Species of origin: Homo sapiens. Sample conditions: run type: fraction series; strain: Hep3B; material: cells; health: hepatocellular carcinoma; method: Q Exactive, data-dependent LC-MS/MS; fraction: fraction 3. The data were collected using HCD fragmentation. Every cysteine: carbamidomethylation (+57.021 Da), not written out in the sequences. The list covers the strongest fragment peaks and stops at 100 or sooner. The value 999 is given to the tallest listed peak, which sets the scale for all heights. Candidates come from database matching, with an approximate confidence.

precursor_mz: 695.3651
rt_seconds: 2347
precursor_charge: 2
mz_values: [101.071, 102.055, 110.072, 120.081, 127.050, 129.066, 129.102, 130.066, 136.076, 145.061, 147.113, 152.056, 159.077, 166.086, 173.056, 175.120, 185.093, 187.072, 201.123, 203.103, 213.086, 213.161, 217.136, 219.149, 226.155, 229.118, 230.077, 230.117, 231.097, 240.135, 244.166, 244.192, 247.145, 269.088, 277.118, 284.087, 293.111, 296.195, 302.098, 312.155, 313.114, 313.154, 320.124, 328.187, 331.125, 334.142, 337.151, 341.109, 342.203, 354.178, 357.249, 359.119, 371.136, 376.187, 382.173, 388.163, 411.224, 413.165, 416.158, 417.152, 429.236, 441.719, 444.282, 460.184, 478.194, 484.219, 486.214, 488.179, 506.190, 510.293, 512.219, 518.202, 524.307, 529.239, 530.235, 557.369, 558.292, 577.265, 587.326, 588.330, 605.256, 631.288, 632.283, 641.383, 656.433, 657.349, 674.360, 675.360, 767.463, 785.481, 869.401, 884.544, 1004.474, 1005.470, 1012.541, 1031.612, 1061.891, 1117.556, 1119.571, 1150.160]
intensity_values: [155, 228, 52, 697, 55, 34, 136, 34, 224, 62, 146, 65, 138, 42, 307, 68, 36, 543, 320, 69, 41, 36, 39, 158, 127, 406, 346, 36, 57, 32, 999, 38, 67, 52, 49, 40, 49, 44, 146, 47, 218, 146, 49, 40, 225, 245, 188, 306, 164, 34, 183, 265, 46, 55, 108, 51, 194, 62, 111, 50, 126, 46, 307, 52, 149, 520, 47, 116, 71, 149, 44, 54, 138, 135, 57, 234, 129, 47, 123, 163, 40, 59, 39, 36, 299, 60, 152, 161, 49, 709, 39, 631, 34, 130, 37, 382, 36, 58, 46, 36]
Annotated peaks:
  147.113 y1 +K
  244.166 y2 +P
  357.249 y3 +L
  444.282 y4 +S
  557.369 y5 +I
  656.433 y6 +V
  785.481 y7 +E
  884.544 y8 +V
  1031.612 y9 +F
  173.056 b2 +GD
  230.077 b3 +G
  359.119 b4 +E
  506.190 b5 +F
  605.256 b6 +V
  129.102 y1-H2O
  226.155 y2-H2O
  767.463 y7-H2O
  341.109 b4-H2O
  488.179 b5-H2O
  145.061 a2
  331.125 a4
  478.194 a5
  577.265 a6
  159.077 internal-GE-CO
  187.072 internal-GE
  201.123 internal-IS
  213.161 internal-VI
  219.149 internal-FV-CO
  229.118 internal-VE
  247.145 internal-FV
  277.118 internal-EF
  284.087 internal-DGE-H2O
  302.098 internal-DGE
  328.187 internal-VEV
  334.142 internal-GEF
  342.203 internal-EVI
  376.187 internal-EFV
  429.236 internal-EVIS
  102.055 imm. E
  120.081 imm. F
Possible peptides:
#1 GDGEFVEVISLPK (99%)
Mods: none | Theoretical neutral mass: 1388.7187 Da | Precursor mass error: -2.2 ppm | Matched intensity: 65% | Bond coverage: 11 of 12 | Protein: ADP-sugar pyrophosphatase (NUDT5, Q9UKK9) | Protein positions: 163-175 | Protein's organism: Homo sapiens | Order taken from the database: G1-D2